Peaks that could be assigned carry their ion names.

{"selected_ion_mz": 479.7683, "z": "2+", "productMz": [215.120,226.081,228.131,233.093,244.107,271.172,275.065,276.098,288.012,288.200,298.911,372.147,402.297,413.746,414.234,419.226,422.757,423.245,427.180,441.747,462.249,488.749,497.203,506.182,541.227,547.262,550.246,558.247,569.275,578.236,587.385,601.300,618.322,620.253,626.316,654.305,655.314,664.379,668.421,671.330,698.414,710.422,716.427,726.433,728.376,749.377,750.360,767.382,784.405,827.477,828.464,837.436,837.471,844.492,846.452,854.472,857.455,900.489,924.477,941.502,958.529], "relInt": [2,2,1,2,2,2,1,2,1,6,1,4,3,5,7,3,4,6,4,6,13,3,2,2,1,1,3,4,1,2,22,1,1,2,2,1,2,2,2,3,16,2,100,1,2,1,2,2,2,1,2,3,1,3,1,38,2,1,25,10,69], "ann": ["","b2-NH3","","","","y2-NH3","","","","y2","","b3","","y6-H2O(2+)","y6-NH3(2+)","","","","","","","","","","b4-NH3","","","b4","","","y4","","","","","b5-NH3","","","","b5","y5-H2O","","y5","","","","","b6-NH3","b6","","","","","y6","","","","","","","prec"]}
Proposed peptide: NQEK[Carboxymethyl]ILR
Confidence: 0.75
Observed mass: 957.522 Da

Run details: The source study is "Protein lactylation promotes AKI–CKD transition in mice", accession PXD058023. Sampled organism(s): Mus musculus. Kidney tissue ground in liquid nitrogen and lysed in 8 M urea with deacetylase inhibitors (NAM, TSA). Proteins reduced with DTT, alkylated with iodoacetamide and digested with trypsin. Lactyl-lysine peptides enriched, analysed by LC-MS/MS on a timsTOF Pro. Sample details: material: kidney. Proteins were proteolysed with trypsin. The mass spectrometer was timsTOF Pro. Charge deconvolution was applied to those fragments whose charge was readable.